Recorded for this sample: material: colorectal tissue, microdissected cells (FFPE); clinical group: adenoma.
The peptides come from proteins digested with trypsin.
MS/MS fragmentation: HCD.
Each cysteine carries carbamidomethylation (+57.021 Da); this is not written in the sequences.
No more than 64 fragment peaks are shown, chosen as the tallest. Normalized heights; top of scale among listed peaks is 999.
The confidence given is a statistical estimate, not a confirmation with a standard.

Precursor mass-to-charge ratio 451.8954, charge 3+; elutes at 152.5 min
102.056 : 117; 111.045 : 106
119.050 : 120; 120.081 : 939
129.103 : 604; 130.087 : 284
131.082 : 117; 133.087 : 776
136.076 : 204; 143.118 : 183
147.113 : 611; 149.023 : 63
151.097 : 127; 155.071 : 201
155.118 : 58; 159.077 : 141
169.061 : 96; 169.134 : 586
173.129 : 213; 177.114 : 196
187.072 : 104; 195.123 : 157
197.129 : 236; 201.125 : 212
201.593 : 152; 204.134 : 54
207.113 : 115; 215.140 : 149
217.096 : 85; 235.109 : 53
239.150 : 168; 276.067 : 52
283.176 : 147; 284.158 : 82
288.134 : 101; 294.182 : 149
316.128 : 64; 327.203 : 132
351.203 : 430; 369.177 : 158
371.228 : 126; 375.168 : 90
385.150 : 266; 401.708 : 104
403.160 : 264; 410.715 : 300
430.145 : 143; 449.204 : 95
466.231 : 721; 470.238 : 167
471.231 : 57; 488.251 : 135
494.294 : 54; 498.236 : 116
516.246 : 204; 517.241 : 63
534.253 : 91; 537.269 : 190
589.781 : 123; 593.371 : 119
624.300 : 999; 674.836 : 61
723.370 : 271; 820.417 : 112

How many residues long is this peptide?
Peptide length = 13 residues.

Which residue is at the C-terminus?
Lysine, K.

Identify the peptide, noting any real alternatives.
EGFSIPVSADGFK [99%]

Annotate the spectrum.
102.056 a1, 120.081 F immonium, 129.103 y1-H2O, 130.087 y1-NH3, 147.113 y1, 159.077 a2, 169.061 b2-H2O, 169.134 internal-PV-CO, 173.129 internal-SI-CO, 187.072 b2, 197.129 internal-PV, 201.125 internal-SI, 207.113 internal-FS-CO, 217.096 internal-FS-H2O, 235.109 internal-FS, 294.182 y2, 316.128 b3-H2O, 351.203 y3, 401.708 y8-H2O^2+, 403.160 b4-H2O, 410.715 y8^2+, 449.204 y4-NH3, 466.231 y4, 516.246 b5-H2O, 534.253 b5, 537.269 y5, 624.300 y6, 723.370 y7, 820.417 y8

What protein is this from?
RanBP2-like and GRIP domain-containing protein 3 (RGPD3, A6NKT7), residues 912 to 924 (other genes whose proteins hold it: 4).

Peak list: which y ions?
y1, y2, y3, y4, y5, y6, y7 and y8.